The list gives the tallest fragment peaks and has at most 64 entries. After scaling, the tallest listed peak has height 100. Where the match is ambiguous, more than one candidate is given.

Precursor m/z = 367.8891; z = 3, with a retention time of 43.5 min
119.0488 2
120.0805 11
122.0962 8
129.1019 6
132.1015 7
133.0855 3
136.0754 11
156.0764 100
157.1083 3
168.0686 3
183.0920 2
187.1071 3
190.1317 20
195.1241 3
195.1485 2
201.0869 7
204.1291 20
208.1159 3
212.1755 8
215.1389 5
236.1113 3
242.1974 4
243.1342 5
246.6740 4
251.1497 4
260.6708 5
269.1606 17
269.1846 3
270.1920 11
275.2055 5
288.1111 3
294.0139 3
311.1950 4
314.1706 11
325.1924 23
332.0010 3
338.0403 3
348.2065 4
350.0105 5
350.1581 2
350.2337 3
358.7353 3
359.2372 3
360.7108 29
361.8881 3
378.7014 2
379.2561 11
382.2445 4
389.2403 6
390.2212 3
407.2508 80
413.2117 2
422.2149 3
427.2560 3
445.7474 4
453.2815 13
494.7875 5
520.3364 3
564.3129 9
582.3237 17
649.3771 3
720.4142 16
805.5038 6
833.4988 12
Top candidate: RLHIEALLH (firm)
Mods: none
Formula: C50H84N16O12
Precursor mass error: +0.0 ppm
Bonds covered: 7 of 8
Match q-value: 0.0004
From protein: Insulin-degrading enzyme (IDE, P14735)
Position in protein: 722-730
Species: Homo sapiens
Order not fixed by the main ion series: R1-L2
Matched peaks: 156.0764 (y1), 269.1606 (y2), 382.2445 (y3), 453.2815 (y4), 582.3237 (y5), 348.2065 (y6^2+), 270.1920 (b2), 407.2508 (b3), 204.1291 (b3^2+), 520.3364 (b4), 260.6708 (b4^2+), 649.3771 (b5), 325.1924 (b5^2+), 720.4142 (b6), 360.7108 (b6^2+), 833.4988 (b7), 251.1497 (y2-H2O), 564.3129 (y5-H2O), 389.2403 (b3-H2O), 390.2212 (b3-NH3), 195.1241 (b3-H2O^2+), 242.1974 (a2), 379.2561 (a3), 805.5038 (a7), 361.8881 (parent-H2O^3+), 201.0869 (EA internal), 215.1389 (IE-CO internal), 243.1342 (IE internal), 314.1706 (IEA internal), 427.2560 (IEAL internal)

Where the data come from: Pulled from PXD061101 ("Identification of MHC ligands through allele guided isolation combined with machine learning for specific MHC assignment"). The sample was sourced from Homo sapiens. Sample details: strain: LP-1; material: cell line MHC class I immunopeptides; extract: sequential acetonitrile elution (mix). Digestion enzyme: none used. The instrument in this experiment was Q Exactive; ions were fragmented by HCD.